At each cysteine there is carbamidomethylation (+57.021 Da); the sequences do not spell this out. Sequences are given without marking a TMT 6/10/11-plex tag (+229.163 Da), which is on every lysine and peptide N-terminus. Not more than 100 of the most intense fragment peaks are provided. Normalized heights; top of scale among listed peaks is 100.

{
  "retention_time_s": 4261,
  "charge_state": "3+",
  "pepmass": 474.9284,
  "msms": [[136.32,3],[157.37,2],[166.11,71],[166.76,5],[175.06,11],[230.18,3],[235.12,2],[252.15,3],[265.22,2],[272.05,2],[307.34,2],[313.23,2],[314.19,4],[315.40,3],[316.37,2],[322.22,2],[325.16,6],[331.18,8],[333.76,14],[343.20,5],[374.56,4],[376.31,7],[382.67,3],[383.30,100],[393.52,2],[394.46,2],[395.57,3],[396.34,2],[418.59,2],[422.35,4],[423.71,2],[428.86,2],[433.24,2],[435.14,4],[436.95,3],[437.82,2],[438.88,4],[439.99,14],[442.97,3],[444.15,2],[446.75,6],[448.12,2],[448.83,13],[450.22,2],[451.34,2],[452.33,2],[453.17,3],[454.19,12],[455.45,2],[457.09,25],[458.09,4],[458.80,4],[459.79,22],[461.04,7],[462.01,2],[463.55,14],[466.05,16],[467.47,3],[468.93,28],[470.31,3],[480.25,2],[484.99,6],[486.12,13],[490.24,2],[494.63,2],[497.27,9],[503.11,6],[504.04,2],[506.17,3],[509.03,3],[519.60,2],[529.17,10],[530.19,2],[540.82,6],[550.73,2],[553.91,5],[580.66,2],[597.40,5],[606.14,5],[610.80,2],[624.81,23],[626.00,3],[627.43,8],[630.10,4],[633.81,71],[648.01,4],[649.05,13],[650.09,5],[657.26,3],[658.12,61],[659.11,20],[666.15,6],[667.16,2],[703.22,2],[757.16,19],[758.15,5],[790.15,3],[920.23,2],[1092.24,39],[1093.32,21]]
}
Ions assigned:
ion	m/z
y1	175.06
y2	331.18
y2(2+)	166.11
y4	503.11
y4(2+)	252.15
y5	666.15
y5(2+)	333.76
y6(2+)	383.30
y8(2+)	540.82
b1	343.20
b2	529.17
b3	658.12
b4	757.16
b7	1092.24
b8(2+)	624.81
y4-NH3	486.12
y5-NH3	649.05
prec-H2O(3+)	468.93
y4 13C	504.04
b2 13C	530.19
y5-NH3 13C	650.09
b3 13C	659.11
y5 13C	667.16
b4 13C	758.15
b7 13C	1093.32
Match: LWEVYGDRR
Confidence in the match: 99%
Molecular formula: C62[13C]4H100N17[15N]O17
Calculated mass: 1421.7618 Da
Matched intensity: 55%
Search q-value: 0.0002
From protein: Pre-mRNA-processing factor 17 (Cdc40, Q9DC48)
Protein positions: 315-323
Taxon: Mus musculus
Observed mass: 1421.763 Da

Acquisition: The sample material stems from Mus musculus. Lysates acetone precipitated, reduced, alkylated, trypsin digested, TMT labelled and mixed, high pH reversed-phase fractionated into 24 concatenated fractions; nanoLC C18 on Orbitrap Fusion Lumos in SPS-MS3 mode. The protease used was trypsin. The method of fragmentation was CID. Fragments were measured at unit resolution, so match them within 0.5 m/z.